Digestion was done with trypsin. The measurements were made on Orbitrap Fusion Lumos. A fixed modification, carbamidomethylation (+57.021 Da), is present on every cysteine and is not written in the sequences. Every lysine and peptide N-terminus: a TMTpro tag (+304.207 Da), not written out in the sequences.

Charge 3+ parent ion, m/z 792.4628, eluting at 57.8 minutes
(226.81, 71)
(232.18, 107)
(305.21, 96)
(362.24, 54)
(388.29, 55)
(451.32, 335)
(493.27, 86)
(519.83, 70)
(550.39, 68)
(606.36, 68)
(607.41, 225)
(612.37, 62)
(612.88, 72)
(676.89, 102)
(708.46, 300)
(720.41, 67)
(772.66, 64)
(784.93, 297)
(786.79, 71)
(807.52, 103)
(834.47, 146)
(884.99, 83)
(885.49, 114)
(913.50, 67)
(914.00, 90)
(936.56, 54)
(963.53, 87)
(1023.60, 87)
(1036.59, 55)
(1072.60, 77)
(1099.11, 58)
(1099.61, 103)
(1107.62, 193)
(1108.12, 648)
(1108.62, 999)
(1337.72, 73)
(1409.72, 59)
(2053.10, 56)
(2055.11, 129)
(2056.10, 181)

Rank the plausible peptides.
GMLKGQESEVTGVK
Confidence in the match: very high

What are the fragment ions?
305.21 intact tag
362.24 b1
451.32 y1
493.27 b2
519.83 b4++
550.39 y2
606.36 b3
607.41 y3
612.37 b6++
612.88 b6++ iso1
676.89 b7++
708.46 y4
720.41 b8++
784.93 b9++
786.79 precursor-NH3+++
807.52 y5
834.47 b10++
884.99 b11++
885.49 b11++ iso1
913.50 b12++
914.00 b12++ iso1
936.56 y6
1023.60 y7
1337.72 y10

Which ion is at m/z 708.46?
m/z 708.46 is identified as y4, representing the last 4 residues (TGVK), charge 1+.